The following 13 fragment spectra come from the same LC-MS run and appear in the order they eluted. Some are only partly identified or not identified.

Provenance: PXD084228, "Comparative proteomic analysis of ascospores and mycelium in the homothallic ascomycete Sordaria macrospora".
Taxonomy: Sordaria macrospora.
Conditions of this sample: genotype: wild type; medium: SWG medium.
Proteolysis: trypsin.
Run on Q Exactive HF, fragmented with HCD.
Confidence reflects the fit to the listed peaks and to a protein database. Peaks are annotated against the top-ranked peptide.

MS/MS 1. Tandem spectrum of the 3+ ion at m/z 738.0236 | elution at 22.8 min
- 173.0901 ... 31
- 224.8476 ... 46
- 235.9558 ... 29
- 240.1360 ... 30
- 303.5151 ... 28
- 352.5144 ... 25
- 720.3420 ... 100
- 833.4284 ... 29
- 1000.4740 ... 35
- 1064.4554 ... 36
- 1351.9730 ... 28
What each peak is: 1064.4554 is y10; 720.3420 is b8; 833.4284 is b9 +I; 1000.4740 is y10-64
Hits:
1. AHPNSAAAIVGTGPGGM(+15.99)VTESDR at M+1 (prob. 60%)
2. other (prob. 40%)

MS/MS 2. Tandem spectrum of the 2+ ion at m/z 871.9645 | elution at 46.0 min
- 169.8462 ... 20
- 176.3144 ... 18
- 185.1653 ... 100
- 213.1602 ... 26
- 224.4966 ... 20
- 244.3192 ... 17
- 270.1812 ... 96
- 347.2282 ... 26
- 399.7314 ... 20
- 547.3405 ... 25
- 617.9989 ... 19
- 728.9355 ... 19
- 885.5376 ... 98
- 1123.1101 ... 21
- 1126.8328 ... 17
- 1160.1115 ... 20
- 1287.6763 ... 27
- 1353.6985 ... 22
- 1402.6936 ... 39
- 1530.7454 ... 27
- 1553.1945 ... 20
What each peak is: 347.2282 is y3 +SIK; 547.3405 is y5 +TV; 885.5376 is y8 +PLQ; 1287.6763 is y12; 1402.6936 is y13 +D; 1530.7454 is y15 +GA; 213.1602 is b2 +VI; 270.1812 is b3 +G; 185.1653 is a2
Hits:
1. VIGADN(+0.98)GTEPLQTVSIK (prob. 85%)
2. other (prob. 15%)
Mods: deamidation on N6
Monoisotopic mass: 1741.9098 Da
Explained intensity: 67%
Source protein: DNA-directed RNA polymerase subunit beta (SMACR_04919, A0A8S8ZQE4)

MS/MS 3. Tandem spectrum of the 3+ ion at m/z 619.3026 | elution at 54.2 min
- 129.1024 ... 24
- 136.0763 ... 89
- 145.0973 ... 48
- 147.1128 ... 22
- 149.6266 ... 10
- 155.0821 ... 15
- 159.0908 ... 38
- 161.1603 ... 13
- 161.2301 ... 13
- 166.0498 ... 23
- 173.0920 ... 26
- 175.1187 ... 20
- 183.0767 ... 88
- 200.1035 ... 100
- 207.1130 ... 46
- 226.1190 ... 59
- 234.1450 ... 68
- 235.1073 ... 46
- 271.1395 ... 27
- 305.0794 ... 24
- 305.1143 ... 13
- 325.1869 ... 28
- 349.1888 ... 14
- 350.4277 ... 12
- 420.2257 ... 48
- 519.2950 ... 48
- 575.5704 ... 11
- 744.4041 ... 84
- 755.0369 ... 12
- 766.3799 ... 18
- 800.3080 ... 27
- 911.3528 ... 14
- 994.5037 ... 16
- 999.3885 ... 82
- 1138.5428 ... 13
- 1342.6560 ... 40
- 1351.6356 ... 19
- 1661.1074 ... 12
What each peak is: 147.1128 is y1 +K; 234.1450 is y2 +S; 420.2257 is y3 +W; 519.2950 is y4 +V; 744.4041 is y6 +PQ; 994.5037 is y8 +D(+21.98)I; 1351.6356 is y11 +EEV; 200.1035 is b2 +AQ; 271.1395 is b3 +A; 999.3885 is b9; 129.1024 is y1-18; 183.0767 is b2-17; 207.1130 is int. AY-28; 226.1190 is int. PQ; 235.1073 is int. AY; 325.1869 is int. PQV; 136.0763 is immonium Y; 159.0908 is immonium W
Hits:
1. AQAYAEEVDIPQVWSK with a sodium ion in place of a proton (+21.982 Da); the site is not settled (prob. 90%)
Source protein: Clathrin heavy chain (SMACR_05963, A0A8S8ZQY1)

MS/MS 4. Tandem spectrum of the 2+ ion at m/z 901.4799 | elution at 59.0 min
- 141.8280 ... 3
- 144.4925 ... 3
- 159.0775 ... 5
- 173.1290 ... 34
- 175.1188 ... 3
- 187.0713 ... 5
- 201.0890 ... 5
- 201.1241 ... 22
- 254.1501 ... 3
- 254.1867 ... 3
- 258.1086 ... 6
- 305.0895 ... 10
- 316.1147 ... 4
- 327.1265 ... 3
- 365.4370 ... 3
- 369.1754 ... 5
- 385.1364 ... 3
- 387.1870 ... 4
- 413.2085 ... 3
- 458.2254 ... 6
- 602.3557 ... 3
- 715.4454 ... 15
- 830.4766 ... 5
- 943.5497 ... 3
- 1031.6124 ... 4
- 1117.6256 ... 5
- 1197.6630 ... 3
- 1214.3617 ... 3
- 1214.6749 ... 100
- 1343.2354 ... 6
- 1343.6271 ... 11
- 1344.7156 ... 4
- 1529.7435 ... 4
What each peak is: 175.1188 is y1 +R; 602.3557 is y5; 715.4454 is y6 +I; 830.4766 is y7 +D; 943.5497 is y8 +L; 1117.6256 is y10 +SS; 1214.6749 is y11 +P; 201.1241 is b2 +SL; 387.1870 is b4 +AD; 458.2254 is b5 +A; 1197.6630 is y11-17; 254.1501 is b3-18; 369.1754 is b4-18; 173.1290 is a2; 159.0775 is int. AD-28; 187.0713 is int. AD; 201.0890 is int. AE; 258.1086 is int. ADA; 316.1147 is int. DAE
Hits:
1. SLADAEPSSLDINTLVR at M+1 (prob. 99%)
Mods: none
Monoisotopic mass: 1799.9265 Da
Explained intensity: 79%
Source protein: E3 ubiquitin-protein ligase listerin (SMACR_04659, A0A8S8ZRZ2)

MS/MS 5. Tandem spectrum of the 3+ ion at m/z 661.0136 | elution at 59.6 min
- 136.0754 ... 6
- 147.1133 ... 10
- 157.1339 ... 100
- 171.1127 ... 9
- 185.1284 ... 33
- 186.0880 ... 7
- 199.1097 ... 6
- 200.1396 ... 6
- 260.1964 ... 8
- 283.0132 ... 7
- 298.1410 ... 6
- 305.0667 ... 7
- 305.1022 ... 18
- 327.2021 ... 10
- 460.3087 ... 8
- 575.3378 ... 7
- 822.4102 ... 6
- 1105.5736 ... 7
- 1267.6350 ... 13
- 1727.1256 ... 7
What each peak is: 147.1133 is y1 +K; 260.1964 is y2 +I; 460.3087 is y4 +SL; 575.3378 is y5 +D; 1267.6350 is y11; 185.1284 is b2 +AL; 157.1339 is a2; 327.2021 is int. PTK; 136.0754 is immonium Y
Hits:
1. ALSDPTKYTDEALDSLIK at M+1 (prob. 90%)
Mods: none
Monoisotopic mass: 1979.0099 Da
Explained intensity: 69%
Source protein: eIF-2-alpha kinase activator GCN1 (SMACR_07644, A0A8S8ZWV6)

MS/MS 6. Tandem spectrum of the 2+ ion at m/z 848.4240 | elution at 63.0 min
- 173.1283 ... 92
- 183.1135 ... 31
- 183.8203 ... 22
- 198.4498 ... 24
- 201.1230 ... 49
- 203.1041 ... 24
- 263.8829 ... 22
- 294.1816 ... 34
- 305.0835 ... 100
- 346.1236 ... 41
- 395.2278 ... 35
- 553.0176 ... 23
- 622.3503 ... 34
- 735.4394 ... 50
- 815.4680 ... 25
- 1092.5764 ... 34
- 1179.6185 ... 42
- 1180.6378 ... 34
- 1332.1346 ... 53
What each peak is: 294.1816 is y2 +FK; 395.2278 is y3 +T; 622.3503 is y5 +NL; 735.4394 is y6 +L; 1092.5764 is y9 +DEI; 1179.6185 is y10 +S; 201.1230 is b2 +VT; 183.1135 is b2-18; 173.1283 is a2; 346.1236 is int. TED
Hits:
1. VTEDASDEILNLTFK at M+1 (prob. 99%)
Mods: none
Monoisotopic mass: 1693.8410 Da
Explained intensity: 57%
Source protein: Spo76 protein (SPO76, Q9UVY6)

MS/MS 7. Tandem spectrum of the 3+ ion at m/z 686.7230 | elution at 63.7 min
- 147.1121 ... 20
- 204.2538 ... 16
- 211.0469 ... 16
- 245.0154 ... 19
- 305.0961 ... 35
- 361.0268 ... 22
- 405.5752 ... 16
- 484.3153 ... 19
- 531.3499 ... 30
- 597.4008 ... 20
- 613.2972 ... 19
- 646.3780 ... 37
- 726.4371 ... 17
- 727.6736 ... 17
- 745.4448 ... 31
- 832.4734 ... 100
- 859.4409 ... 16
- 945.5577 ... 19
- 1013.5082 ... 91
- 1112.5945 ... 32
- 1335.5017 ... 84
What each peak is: 147.1121 is y1 +K; 531.3499 is y5; 646.3780 is y6 +D; 745.4448 is y7 +V; 832.4734 is y8 +S; 945.5577 is y9 +L; 484.3153 is b4; 597.4008 is b5 +L; 726.4371 is b6 +E; 1013.5082 is b9 +DGD; 1112.5945 is b10 +V
Hits:
1. KIELLEDGDVLSVDGTLIK at M+1 (prob. 99%)
Mods: none
Monoisotopic mass: 2056.1304 Da
Explained intensity: 62%
Source protein: Inositol hexakisphosphate and diphosphoinositol-pentakisphosphate kinase (SMACR_07378, A0A8S8ZM47)

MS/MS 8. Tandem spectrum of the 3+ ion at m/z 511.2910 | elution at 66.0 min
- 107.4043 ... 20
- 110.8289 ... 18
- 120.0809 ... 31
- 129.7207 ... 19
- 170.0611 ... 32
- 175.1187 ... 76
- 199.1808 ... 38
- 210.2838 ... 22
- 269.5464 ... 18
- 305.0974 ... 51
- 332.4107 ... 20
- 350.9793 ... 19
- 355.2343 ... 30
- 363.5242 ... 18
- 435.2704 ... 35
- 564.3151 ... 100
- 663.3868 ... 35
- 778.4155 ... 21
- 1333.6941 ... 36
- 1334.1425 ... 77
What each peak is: 175.1187 is y1 +R; 435.2704 is y3 +LF; 564.3151 is y4 +E; 663.3868 is y5 +V; 778.4155 is y6 +D; 355.2343 is b3 +LIQ; 199.1808 is a2; 120.0809 is immonium F
Hits:
1. LIQPSITDVELFR at M+1 (prob. 99%)
Mods: none
Monoisotopic mass: 1529.8453 Da
Explained intensity: 51%
Source protein: RNA helicase (SMACR_04342, A0A8S9A3V3)

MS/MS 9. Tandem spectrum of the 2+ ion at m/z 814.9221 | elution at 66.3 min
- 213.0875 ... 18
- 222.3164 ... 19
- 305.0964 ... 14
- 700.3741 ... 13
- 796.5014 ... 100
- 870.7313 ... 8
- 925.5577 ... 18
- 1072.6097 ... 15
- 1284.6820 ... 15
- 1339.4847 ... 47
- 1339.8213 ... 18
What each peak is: 796.5014 is y7; 925.5577 is y8 +E; 1072.6097 is y9 +F; 1284.6820 is y11 +PD; 700.3741 is y12(2+) +D; 213.0875 is int. DP
Hits:
1. VEDPDFEPLGQLIR at M+1 (prob. 90%)
Mods: none
Monoisotopic mass: 1626.8253 Da
Explained intensity: 63%
Source protein: GYF domain-containing protein (SMACR_07280, A0A8S8ZI36)

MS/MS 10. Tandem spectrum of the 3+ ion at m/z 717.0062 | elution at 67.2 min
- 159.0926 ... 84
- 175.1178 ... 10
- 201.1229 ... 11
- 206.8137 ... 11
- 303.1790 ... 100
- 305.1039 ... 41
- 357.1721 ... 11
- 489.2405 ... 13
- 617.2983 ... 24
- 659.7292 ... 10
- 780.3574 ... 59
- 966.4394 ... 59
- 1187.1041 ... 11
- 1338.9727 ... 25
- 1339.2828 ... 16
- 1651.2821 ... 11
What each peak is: 175.1178 is y1 +R; 303.1790 is y2 +Q; 489.2405 is y4 +AD; 617.2983 is y5 +Q; 780.3574 is y6 +Y; 966.4394 is y7 +W; 201.1229 is b2 +IS; 159.0926 is immonium W
Hits:
1. ISDAYLDQYLWYQADQR at M+1 (prob. 85%)
2. other (prob. 15%)
Mods: none
Monoisotopic mass: 2146.9960 Da
Explained intensity: 73%
Source protein: MPN domain-containing protein (SMACR_02111, A0A8S8ZKF6)

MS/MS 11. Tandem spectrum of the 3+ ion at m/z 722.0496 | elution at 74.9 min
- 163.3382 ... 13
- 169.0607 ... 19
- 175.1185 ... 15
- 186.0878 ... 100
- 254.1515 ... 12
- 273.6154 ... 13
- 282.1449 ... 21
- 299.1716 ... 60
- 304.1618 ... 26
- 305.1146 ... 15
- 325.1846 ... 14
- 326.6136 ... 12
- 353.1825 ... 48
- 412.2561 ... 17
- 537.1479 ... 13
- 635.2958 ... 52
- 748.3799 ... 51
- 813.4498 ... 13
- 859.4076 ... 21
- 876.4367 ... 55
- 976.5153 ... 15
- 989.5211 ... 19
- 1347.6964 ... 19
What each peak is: 175.1185 is y1 +R; 304.1618 is y2 +E; 635.2958 is y5 +TTE; 748.3799 is y6 +L; 876.4367 is y7 +Q; 989.5211 is y8 +L; 186.0878 is b2 +GQ; 299.1716 is b3 +L; 412.2561 is b4 +L; 859.4076 is y7-17; 169.0607 is b2-17; 282.1449 is b3-17
Hits:
1. GQLLVSVADSGFLQLTTEER at M+1 (prob. 90%)
Mods: none
Monoisotopic mass: 2162.1219 Da
Explained intensity: 71%
Source protein: RNA helicase (SMACR_07645, A0A8S8ZWU4)

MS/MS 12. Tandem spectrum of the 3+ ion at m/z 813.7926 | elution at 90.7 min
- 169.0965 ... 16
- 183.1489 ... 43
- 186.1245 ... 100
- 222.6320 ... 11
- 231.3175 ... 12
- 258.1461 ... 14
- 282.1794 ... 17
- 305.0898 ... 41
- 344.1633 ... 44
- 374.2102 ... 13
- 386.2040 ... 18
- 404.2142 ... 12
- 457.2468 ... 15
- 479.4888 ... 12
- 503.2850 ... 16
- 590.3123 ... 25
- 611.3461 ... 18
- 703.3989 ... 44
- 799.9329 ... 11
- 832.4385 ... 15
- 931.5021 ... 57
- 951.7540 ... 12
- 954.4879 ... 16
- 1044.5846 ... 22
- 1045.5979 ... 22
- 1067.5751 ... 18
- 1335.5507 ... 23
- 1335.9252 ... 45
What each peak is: 404.2142 is y3 +EQK; 503.2850 is y4 +V; 590.3123 is y5 +S; 703.3989 is y6 +L; 832.4385 is y7 +E; 931.5021 is y8 +V; 1044.5846 is y9 +L; 258.1461 is y2-17; 386.2040 is y3-18; 457.2468 is y8-18(2+); 186.1245 is a2; 282.1794 is int. PIA; 344.1633 is int. PVM(+15.99); 374.2102 is int. M(+15.99)LL
Hits:
1. NVPIASLEPVM(+15.99)LLLVELSVEQK at M+2 (prob. 65%)
2. N(+0.98)VPIASLEPVM(+15.99)LLLVELSVEQK at M+1 (prob. 25%)
A deamidated peptide is hard to tell from a heavier isotope of the unmodified one.
Source protein: Eukaryotic translation initiation factor 3 subunit A (TIF32, A0A8S8ZVP5)

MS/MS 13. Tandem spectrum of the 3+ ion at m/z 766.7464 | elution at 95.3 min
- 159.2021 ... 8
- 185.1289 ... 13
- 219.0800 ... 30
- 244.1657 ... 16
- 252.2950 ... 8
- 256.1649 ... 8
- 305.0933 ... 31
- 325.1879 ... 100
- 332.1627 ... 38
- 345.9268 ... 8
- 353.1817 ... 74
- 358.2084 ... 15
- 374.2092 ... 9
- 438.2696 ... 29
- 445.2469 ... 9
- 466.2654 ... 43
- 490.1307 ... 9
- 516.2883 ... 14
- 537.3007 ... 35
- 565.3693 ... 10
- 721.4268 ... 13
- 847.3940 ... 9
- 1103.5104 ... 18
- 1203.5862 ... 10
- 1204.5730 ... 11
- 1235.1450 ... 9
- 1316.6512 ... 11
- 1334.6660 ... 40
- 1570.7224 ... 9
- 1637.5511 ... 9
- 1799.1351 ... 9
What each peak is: 244.1657 is y2 +PK; 358.2084 is y3 +N; 847.3940 is y7; 1103.5104 is y9 +QQ; 353.1817 is b4-18; 466.2654 is b5-18; 537.3007 is b6-18; 721.4268 is b8-18; 256.1649 is int. ALA
Hits:
1. Q(+0.98)GALIALAMILVQQNEVM(+15.99)NPK (prob. 40%)
2. QGALIALAMILVQQNEVM(+15.99)NPK at M+1 (prob. 5%)
3. other (prob. 55%)
A deamidated peptide is hard to tell from a heavier isotope of the unmodified one.